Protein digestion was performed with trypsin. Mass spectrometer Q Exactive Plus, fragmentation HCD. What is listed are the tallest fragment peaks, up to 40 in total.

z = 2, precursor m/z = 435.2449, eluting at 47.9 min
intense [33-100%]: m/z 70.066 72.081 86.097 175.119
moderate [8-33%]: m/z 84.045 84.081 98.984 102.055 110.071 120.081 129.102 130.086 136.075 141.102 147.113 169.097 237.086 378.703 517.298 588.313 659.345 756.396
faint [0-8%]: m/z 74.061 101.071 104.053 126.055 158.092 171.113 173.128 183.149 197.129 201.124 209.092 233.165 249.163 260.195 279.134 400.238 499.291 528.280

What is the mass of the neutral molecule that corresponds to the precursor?
The expression (m/z − 1.00728) × 2 evaluates to 868.475 Da.

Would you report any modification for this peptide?
None to report.

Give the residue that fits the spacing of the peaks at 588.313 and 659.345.
Spacing 71.032 -> alanine (A), residue mass 71.037.

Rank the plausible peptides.
IPAGLENR
Reliability: 0.98

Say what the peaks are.
immonium P (70.066); immonium E-H2O (84.045); immonium L/I (86.097); immonium E (102.055); int(PA-CO) (141.102); y1-NH3 (158.092); int(PA) (169.097); int(GL) (171.113); y1 (175.119); a2 (183.149); y7 2+ (378.703); y5 (588.313); y6 (659.345); y7 (756.396)

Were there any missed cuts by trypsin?
Missed sites: 0.

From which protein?
D-dopachrome decarboxylase (Ddt, O35215), residues 15 to 22.